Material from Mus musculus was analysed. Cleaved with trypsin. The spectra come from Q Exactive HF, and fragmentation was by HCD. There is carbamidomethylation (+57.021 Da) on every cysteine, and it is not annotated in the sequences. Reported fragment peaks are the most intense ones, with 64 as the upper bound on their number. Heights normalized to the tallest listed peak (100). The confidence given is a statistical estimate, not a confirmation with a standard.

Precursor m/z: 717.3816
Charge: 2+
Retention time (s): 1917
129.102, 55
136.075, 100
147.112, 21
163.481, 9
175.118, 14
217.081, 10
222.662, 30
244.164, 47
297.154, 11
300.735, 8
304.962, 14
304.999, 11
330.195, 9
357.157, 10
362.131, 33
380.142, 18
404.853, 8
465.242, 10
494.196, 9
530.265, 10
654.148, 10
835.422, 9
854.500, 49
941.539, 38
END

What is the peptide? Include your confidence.
ESYLSPAQSVKPK 0.99

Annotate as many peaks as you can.
129.102 → y1-H2O
136.075 → imm(Y)
147.112 → y1
217.081 → b2
244.164 → y2
297.154 → internal PAQ
362.131 → b3-H2O
380.142 → b3
854.500 → y8
941.539 → y9

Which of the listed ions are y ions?
y1, y2, y8 and y9.

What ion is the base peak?
That peak, m/z 136.075, is imm(Y): the immonium ion of tyrosine.